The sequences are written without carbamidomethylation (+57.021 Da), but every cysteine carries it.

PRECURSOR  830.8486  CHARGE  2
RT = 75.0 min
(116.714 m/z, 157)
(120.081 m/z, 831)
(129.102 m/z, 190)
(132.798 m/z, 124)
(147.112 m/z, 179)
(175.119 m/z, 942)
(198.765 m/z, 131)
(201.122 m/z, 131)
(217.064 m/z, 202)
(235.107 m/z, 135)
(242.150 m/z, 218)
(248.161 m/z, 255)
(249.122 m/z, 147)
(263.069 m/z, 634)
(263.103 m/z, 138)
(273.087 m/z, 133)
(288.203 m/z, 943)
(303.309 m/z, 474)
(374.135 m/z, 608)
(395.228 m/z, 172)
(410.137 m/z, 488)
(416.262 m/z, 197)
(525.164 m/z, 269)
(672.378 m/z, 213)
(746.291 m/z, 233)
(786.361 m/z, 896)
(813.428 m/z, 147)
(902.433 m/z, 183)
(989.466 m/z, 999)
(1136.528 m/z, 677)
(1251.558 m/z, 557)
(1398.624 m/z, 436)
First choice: M[Oxidation]DFDFSDDQQQLR
Match probability: 0.99
Close rivals: -
Mods: oxidation on M1; Theoretical neutral mass: 1659.6835 Da; Explained intensity: 65%; Bonds covered: 9 of 12; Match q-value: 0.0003; Stretches of unproven order: M1-D2
Peak annotations: 175.119 [y(1) +R] | 288.203 [y(2) +L] | 416.262 [y(3) +Q] | 672.378 [y(5) +QQ] | 902.433 [y(7) +DD] | 989.466 [y(8) +S] | 1136.528 [y(9) +F] | 1251.558 [y(10) +D] | 1398.624 [y(11) +F] | 263.069 [b(2) +M[Oxidation]D] | 410.137 [b(3) +F] | 525.164 [b(4) +D] | 235.107 [FS internal] | 242.150 [QL internal] | 263.103 [DF internal] | 120.081 [imm(F)]

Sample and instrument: The digesting enzyme was trypsin. The peptides were measured on Q Exactive HF.